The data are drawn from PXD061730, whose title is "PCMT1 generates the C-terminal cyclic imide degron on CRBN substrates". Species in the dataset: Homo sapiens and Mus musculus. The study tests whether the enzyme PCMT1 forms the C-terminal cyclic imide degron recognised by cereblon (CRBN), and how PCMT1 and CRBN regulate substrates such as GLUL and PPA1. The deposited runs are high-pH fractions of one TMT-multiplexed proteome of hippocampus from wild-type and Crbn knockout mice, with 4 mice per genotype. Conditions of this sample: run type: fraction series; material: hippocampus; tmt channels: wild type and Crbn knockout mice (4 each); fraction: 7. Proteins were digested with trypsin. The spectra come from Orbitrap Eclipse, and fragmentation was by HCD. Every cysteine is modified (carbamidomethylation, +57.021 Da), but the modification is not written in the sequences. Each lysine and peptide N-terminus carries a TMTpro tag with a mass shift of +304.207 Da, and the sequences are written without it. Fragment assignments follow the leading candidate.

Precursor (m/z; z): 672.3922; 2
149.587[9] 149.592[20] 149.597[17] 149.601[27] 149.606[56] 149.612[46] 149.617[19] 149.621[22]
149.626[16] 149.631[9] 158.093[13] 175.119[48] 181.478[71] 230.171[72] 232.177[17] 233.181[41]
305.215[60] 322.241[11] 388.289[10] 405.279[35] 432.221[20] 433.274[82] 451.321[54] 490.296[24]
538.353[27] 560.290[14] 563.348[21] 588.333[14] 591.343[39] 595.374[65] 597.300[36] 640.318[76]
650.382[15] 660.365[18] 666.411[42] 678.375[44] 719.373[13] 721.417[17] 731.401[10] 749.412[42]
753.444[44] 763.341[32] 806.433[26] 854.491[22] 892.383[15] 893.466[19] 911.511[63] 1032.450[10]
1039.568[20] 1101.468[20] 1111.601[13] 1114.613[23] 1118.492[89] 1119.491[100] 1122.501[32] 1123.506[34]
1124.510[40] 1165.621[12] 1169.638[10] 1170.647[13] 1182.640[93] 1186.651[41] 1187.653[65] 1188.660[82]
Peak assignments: 451.321 = y1 | 538.353 = y2 | 595.374 = y3 | 666.411 = y4 | 753.444 = y5 | 854.491 = y6 | 911.511 = y7 | 433.274 = b1 | 490.296 = b2 | 591.343 = b3 | 678.375 = b4 | 749.412 = b5 | 806.433 = b6 | 893.466 = b7 | 660.365 = b4-H2O | 731.401 = b5-H2O | 405.279 = a1 | 563.348 = a3 | 650.382 = a4 | 721.417 = a5 | 305.215 = cleaved tag
Rank 1: QGTSAGSK
How sure: high
Mods: only the fixed ones
Formula: C44[13C]14H100N12[15N]4O19
Theoretical neutral mass: 1342.7702 Da
Precursor error: -0.2 ppm